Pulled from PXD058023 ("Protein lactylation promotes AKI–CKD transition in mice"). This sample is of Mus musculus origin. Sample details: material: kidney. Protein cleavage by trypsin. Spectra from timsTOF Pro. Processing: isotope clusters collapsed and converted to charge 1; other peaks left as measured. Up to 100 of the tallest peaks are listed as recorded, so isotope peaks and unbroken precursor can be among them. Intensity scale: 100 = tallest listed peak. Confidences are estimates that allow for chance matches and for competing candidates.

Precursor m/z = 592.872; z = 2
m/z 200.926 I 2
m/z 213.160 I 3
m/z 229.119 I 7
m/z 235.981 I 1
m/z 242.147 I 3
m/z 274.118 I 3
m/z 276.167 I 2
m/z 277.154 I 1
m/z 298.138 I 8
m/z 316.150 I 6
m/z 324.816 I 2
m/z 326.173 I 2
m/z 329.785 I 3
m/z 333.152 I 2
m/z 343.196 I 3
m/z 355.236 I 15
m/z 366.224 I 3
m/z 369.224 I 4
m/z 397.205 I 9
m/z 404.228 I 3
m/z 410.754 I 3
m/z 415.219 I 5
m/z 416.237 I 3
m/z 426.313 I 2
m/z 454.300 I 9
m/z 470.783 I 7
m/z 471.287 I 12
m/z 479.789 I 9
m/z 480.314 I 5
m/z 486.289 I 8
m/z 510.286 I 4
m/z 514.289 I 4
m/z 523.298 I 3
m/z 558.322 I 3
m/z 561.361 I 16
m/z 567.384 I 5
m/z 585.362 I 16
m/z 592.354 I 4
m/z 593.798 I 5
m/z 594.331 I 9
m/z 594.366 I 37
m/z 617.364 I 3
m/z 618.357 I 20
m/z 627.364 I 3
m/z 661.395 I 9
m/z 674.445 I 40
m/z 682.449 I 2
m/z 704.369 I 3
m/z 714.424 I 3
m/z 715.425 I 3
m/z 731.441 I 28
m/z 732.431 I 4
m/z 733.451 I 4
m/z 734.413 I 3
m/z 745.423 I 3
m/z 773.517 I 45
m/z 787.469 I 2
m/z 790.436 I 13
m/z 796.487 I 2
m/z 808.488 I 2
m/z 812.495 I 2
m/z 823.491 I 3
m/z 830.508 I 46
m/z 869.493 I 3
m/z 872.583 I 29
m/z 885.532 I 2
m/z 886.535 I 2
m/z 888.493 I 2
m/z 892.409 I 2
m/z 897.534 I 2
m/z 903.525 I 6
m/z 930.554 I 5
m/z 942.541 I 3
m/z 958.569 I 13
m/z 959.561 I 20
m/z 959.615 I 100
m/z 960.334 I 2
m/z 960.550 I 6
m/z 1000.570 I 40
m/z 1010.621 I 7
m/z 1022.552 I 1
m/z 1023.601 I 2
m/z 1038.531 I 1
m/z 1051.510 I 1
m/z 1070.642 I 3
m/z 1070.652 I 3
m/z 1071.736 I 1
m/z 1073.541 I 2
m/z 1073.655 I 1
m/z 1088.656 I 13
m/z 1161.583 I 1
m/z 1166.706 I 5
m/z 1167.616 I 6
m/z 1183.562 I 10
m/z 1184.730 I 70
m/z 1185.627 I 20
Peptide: LLQVLK(hib)QTR
Reliability: 90%
Monoisotopic mass: 1183.7289 Da
Share of listed intensity explained: 28%
Backbone bonds with an ion: 7 of 8
Observed mass: 1183.729 Da
What each peak is: 276.17 is y2, 404.23 is y3, 618.36 is y4, 731.44 is y5, 366.22 is y5^2+, 830.51 is y6, 958.57 is y7, 479.79 is y7^2+, 355.24 is b3, 454.30 is b4, 567.38 is b5, 1010.62 is b8, 714.42 is y5-NH3, 812.50 is y6-H2O, 470.78 is y7-H2O^2+, 1184.73 is prec